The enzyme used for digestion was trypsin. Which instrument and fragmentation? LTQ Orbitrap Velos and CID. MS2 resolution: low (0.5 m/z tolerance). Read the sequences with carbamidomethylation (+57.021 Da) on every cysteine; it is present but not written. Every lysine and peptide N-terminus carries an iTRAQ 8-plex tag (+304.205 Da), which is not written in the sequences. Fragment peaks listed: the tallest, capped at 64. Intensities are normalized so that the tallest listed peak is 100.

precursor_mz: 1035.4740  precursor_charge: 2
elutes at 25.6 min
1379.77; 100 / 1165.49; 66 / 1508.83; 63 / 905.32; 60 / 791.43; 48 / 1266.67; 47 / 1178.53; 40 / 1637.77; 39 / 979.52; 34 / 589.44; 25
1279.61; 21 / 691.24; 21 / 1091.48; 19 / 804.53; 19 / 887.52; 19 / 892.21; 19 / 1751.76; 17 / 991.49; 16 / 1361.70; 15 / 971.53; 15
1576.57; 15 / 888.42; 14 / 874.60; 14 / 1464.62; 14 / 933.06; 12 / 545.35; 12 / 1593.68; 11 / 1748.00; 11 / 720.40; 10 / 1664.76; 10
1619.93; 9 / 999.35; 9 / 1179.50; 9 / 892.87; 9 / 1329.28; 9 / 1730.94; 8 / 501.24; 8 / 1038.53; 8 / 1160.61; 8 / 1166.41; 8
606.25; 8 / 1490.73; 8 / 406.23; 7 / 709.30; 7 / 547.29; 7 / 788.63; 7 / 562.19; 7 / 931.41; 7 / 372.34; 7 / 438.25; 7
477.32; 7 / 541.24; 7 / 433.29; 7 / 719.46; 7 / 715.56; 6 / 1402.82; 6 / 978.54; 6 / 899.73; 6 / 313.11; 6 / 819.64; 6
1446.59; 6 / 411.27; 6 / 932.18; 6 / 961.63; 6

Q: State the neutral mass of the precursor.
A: That works out to 2068.933 Da: (m/z − 1.00728) × 2.

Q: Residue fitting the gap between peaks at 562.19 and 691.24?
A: Peak-to-peak difference 129.05; matches glutamate (E), residue mass 129.04.

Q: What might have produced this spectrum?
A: {"TAENATSGETLEENGAGD": 0.99}

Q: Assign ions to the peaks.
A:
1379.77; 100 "b(11)+" / 1165.49; 66 "b(9)+" / 1508.83; 63 "b(12)+" / 905.32; 60 "y(9)+" / 791.43; 48 "b(5)+" / 1266.67; 47 "b(10)+" / 1178.53; 40 "y(12)+" / 1637.77; 39 "b(13)+" / 979.52; 34 "b(7)+" / 589.44; 25 "none"
1279.61; 21 "y(13)+" / 691.24; 21 "y(7)+" / 1091.48; 19 "y(11)+" / 804.53; 19 "y(8)+" / 887.52; 19 "none" / 892.21; 19 "none" / 1751.76; 17 "b(14)+" / 991.49; 16 "none" / 1361.70; 15 "b(11)-H2O+" / 971.53; 15 "none"
1576.57; 15 "y(16)-NH3+" / 888.42; 14 "none" / 874.60; 14 "b(6)-H2O+" / 1464.62; 14 "y(15)+" / 933.06; 12 "none" / 545.35; 12 "none" / 1593.68; 11 "y(16)+" / 1748.00; 11 "none" / 720.40; 10 "b(4)+" / 1664.76; 10 "y(17)+"
1619.93; 9 "b(13)-H2O+" / 999.35; 9 "none" / 1179.50; 9 "y(12)+ isotope" / 892.87; 9 "none" / 1329.28; 9 "none" / 1730.94; 8 "none" / 501.24; 8 "none" / 1038.53; 8 "none" / 1160.61; 8 "y(12)-H2O+" / 1166.41; 8 "b(9)+ isotope"
606.25; 8 "b(3)+" / 1490.73; 8 "b(12)-H2O+" / 406.23; 7 "b(1)+" / 709.30; 7 "none" / 547.29; 7 "none" / 788.63; 7 "none" / 562.19; 7 "y(6)+" / 931.41; 7 "none" / 372.34; 7 "none" / 438.25; 7 "none"
477.32; 7 "b(2)+" / 541.24; 7 "none" / 433.29; 7 "y(5)+" / 719.46; 7 "none" / 715.56; 6 "none" / 1402.82; 6 "none" / 978.54; 6 "none" / 899.73; 6 "none" / 313.11; 6 "none" / 819.64; 6 "none"
1446.59; 6 "y(15)-H2O+" / 411.27; 6 "none" / 932.18; 6 "none" / 961.63; 6 "b(7)-H2O+"

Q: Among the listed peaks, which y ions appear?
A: y5, y6, y7, y8, y9, y11, y12, y13, y15, y16 and y17.

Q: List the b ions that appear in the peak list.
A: b1, b2, b3, b4, b5, b7, b9, b10, b11, b12, b13 and b14.